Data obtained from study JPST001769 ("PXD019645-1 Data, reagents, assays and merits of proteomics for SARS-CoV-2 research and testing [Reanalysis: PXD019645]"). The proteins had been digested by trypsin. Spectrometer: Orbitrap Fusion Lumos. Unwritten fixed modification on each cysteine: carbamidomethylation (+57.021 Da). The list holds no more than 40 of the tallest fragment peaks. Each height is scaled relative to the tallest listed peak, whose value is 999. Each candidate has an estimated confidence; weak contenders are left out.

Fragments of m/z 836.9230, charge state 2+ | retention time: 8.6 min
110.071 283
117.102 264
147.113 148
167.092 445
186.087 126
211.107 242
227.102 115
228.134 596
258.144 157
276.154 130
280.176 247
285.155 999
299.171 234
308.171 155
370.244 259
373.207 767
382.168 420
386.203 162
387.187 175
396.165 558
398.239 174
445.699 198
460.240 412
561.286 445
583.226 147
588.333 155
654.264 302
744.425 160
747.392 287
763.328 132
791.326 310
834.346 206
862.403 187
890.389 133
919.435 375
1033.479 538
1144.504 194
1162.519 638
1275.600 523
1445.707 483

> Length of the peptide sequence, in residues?
Its length is 16 residues.

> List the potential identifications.
VQGLLENGDSVTSPEK (confident)

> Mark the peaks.
b3+ at 285.155; y3+ at 373.207; y11+ at 1162.519; b2+ at 228.134; y10+ at 1033.479; y12+ at 1275.600; y14+ at 1445.707; y5+ at 561.286; y4+ at 460.240; y9+ at 919.435; y7+ at 747.392; a4+ at 370.244; b2-NH3+ at 211.107; int(QGL) at 299.171; y11-H2O+ at 1144.504; b4+ at 398.239; y2-H2O+ at 258.144; y1+ at 147.113; y2+ at 276.154; int(QG) at 186.087; int(PE) at 227.102

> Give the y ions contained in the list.
y1, y2, y3, y4, y5, y7, y9, y10, y11, y12 and y14.

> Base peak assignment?
Assignment for m/z 285.155: b3+, i.e. the first 3 residues (VQG), charge 1+.